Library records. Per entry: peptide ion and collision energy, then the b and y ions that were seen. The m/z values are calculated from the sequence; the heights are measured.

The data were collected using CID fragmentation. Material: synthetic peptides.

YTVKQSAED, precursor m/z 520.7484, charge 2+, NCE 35
246.644 = 8 <b4++>; 263.087 = 11 <y2>; 265.118 = 26 <b2>; 334.124 = 7 <y3>; 364.187 = 3 <b3>;
388.693 = 3 <y7++>; 389.708 = 7 <b7++>; 421.157 = 5 <y4>; 439.217 = 2 <y8++>; 454.230 = 100 <b8++>;
492.282 = 6 <b4>; 549.215 = 6 <y5>; 620.340 = 8 <b5>; 677.310 = 26 <y6>; 707.372 = 12 <b6>;
776.378 = 54 <y7>; 778.409 = 45 <b7>; 877.426 = 5 <y8>; 907.452 = 20 <b8>

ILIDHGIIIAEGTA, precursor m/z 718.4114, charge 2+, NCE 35
248.124 = 4 <y3>; 377.167 = 9 <y4>; 448.204 = 33 <y5>; 491.272 = 13 <y10++>; 530.332 = 9 <b10++>;
548.785 = 2 <y11++>; 561.288 = 22 <y6>; 592.345 = 4 <b5>; 594.853 = 22 <b11++>; 605.327 = 11 <y12++>;
623.364 = 24 <b12++>; 649.367 = 7 <b6>; 661.869 = 13 <y13++>; 674.372 = 100 <y7>; 762.451 = 28 <b7>;
844.477 = 4 <y9>; 875.535 = 46 <b8>; 981.536 = 2 <y10>; 988.619 = 98 <b9>; 1059.656 = 33 <b10>;
1096.563 = 4 <y11>; 1188.699 = 28 <b11>; 1209.647 = 2 <y12>; 1245.720 = 11 <b12>

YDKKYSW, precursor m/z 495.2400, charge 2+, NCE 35
205.097 = 34 <y1>; 279.098 = 43 <b2>; 292.129 = 27 <y2>; 349.679 = 1 <b5++>; 356.195 = 74 <y5++>;
393.195 = 8 <b6++>; 407.193 = 8 <b3>; 413.708 = 36 <y6++>; 455.193 = 12 <y3>; 535.287 = 11 <b4>;
583.287 = 30 <y4>; 698.351 = 20 <b5>; 711.382 = 100 <y5>; 785.383 = 37 <b6>; 826.409 = 28 <y6>

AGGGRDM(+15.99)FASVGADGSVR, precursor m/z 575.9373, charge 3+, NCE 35
274.187 = 1 <y2>; 331.140 = 1 <b7++>; 361.219 = 14 <y3>; 380.701 = 6 <y8++>; 399.210 = 1 <b5>;
404.674 = 5 <b8++>; 418.241 = 17 <y4>; 424.217 = 6 <y9++>; 440.193 = 23 <b9++>; 459.736 = 2 <y10++>;
483.709 = 12 <b10++>; 514.237 = 3 <b6>; 533.268 = 63 <y5>; 561.753 = 26 <b12++>; 597.272 = 14 <b13++>;
604.305 = 25 <y6>; 606.788 = 2 <y12++>; 654.786 = 14 <b14++>; 661.272 = 100 <b7>; 664.301 = 2 <y13++>;
683.296 = 4 <b15++>; 726.812 = 2 <b16++>; 742.352 = 3 <y14++>; 760.395 = 9 <y8>; 770.862 = 2 <y15++>;
776.346 = 3 <b17++>; 799.373 = 3 <y16++>; 808.341 = 3 <b8>; 827.884 = 1 <y17++>; 847.427 = 16 <y9>;
879.378 = 8 <b9>; 966.410 = 6 <b10>

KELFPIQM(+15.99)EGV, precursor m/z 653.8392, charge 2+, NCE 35
258.145 = 7 <b2>; 371.229 = 9 <b3>; 451.186 = 7 <y4>; 518.297 = 84 <b4>; 566.789 = 9 <b9++>;
579.244 = 11 <y5>; 595.300 = 9 <b10++>; 615.350 = 6 <b5>; 692.328 = 2 <y6>; 728.434 = 16 <b6>;
789.381 = 100 <y7>; 856.493 = 11 <b7>; 936.450 = 17 <y8>; 1003.528 = 5 <b8>; 1049.534 = 2 <y9>;
1132.571 = 2 <b9>

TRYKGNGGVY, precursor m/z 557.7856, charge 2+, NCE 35
182.081 = 4 <y1>; 258.156 = 22 <b2>; 281.150 = 4 <y2>; 338.171 = 3 <y3>; 360.693 = 8 <b6++>;
389.204 = 4 <b7++>; 395.193 = 4 <y4>; 417.714 = 8 <b8++>; 421.219 = 9 <b3>; 467.249 = 89 <b9++>;
507.262 = 4 <y9++>; 509.235 = 1 <y5>; 549.314 = 100 <b4>; 606.336 = 5 <b5>; 694.352 = 4 <y7>;
720.379 = 15 <b6>; 777.400 = 9 <b7>; 834.422 = 14 <b8>; 857.415 = 8 <y8>; 933.490 = 11 <b9>

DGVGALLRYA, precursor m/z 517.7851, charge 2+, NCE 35
173.056 = 3 <b2>; 253.118 = 43 <y2>; 272.124 = 22 <b3>; 318.197 = 2 <y5++>; 329.146 = 7 <b4>;
353.716 = 5 <y6++>; 382.227 = 10 <y7++>; 391.730 = 15 <b8++>; 400.183 = 31 <b5>; 409.219 = 49 <y3>;
431.761 = 18 <y8++>; 460.272 = 13 <y9++>; 473.261 = 89 <b9++>; 522.303 = 18 <y4>; 626.351 = 28 <b7>;
635.388 = 51 <y5>; 706.425 = 33 <y6>; 763.446 = 100 <y7>; 782.452 = 76 <b8>; 945.515 = 4 <b9>

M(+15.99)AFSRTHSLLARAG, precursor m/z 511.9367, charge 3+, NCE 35
219.080 = 13 <b2>; 366.148 = 13 <b3>; 374.215 = 26 <y4>; 412.741 = 6 <y8++>; 424.198 = 48 <b7++>;
453.180 = 6 <b4>; 463.264 = 13 <y9++>; 467.714 = 65 <b8++>; 487.299 = 68 <y5>; 524.256 = 19 <b9++>;
541.315 = 13 <y10++>; 580.798 = 10 <b10++>; 584.831 = 45 <y11++>; 600.383 = 42 <y6>; 609.281 = 6 <b5>;
658.365 = 100 <y12++>; 687.415 = 58 <y7>; 693.884 = 26 <y13++>; 694.367 = 29 <b12++>; 710.329 = 6 <b6>;
847.388 = 6 <b7>

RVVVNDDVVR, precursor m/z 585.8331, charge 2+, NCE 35
175.119 = 7 <y1>; 284.682 = 3 <b5++>; 355.245 = 3 <b3>; 373.256 = 43 <y3>; 449.243 = 3 <b8++>;
454.314 = 10 <b4>; 458.248 = 3 <y8++>; 488.283 = 39 <y4>; 498.777 = 4 <b9++>; 507.783 = 6 <y9++>;
568.357 = 100 <b5>; 683.383 = 39 <b6>; 717.353 = 3 <y6>; 798.410 = 61 <b7>; 816.421 = 4 <y7>;
897.479 = 13 <b8>; 915.489 = 6 <y8>; 996.547 = 17 <b9>; 1014.558 = 10 <y9>

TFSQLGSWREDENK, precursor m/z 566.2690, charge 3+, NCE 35
249.123 = 8 <b2>; 261.156 = 1 <y2>; 532.244 = 3 <y8++>; 560.755 = 6 <y9++>; 617.297 = 4 <y10++>;
681.326 = 5 <y11++>; 724.842 = 100 <y12++>; 798.376 = 3 <y13++>

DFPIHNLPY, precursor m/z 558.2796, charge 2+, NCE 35
182.081 = 4 <y1>; 263.103 = 7 <b2>; 279.134 = 84 <y2>; 360.155 = 1 <b3>; 392.218 = 2 <y3>;
419.216 = 3 <b7++>; 427.232 = 67 <y7++>; 467.743 = 40 <b8++>; 473.239 = 1 <b4>; 500.766 = 2 <y8++>;
610.298 = 1 <b5>; 643.320 = 2 <y5>; 724.341 = 3 <b6>; 756.404 = 1 <y6>; 837.425 = 100 <b7>;
853.457 = 25 <y7>; 934.478 = 3 <b8>